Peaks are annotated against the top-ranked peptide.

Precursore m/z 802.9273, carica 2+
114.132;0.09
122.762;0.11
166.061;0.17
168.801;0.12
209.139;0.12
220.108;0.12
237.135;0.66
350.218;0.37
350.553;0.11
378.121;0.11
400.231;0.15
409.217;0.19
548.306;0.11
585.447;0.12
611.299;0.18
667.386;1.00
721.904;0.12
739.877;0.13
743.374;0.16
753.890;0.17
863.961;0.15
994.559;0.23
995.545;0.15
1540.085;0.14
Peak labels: 400.231 = y4, 667.386 = y7 +PGL, 994.559 = y10 +PMV, 237.135 = b2 +VH, 350.218 = b3 +L, 611.299 = b5 +M(ox)N, 209.139 = a2
Proposed peptide: VHLM(ox)NPMVPGLTGSK(+8)
Match probability: 0.75

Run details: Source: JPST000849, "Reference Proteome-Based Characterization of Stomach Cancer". The sample derives from Homo sapiens. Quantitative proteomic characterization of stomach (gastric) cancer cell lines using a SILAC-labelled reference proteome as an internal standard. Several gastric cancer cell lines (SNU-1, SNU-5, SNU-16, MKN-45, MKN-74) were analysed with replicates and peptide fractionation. Digestion: trypsin. Instrument: Q Exactive; fragmentation: HCD.